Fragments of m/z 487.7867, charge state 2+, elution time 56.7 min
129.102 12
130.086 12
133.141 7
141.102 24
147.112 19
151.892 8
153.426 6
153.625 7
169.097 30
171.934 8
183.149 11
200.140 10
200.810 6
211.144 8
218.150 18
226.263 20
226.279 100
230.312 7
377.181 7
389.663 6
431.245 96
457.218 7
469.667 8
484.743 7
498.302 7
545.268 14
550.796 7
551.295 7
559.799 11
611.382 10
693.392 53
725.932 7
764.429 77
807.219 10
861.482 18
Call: LPAGFTAVAK
Chance of being right: 99%
Also possible: n/a
Molecular formula: C46H75N11O12
Mass error: -0.8 ppm
Share of listed intensity explained: 62%
Cleavages seen: 5 of 9
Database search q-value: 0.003
Protein: GMP synthase [glutamine-hydrolyzing] (CHLRE_02g092900v5, Q84UB2)
Residues: 150-159
Organism: Chlamydomonas reinhardtii
Measured neutral mass: 973.559 Da
Fragment annotation: y1-H2O+ 129.102; y1-NH3+ 130.086; internal PA-CO 141.102; y1+ 147.112; internal PA 169.097; a2+ 183.149; y2-H2O+ 200.140; b2+ 211.144; y2+ 218.150; internal AGFT 377.181; y9++ 431.245; internal PAGFTA 545.268; y7+ 693.392; y8+ 764.429; y9+ 861.482

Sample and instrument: Species listed for the study: Synechocystis sp. PCC 6803 and Chlamydomonas reinhardtii. Recorded for this sample: extract: co-immunoprecipitation eluate, in-gel trypsin digest. Enzyme: trypsin. Fragmentation type: HCD.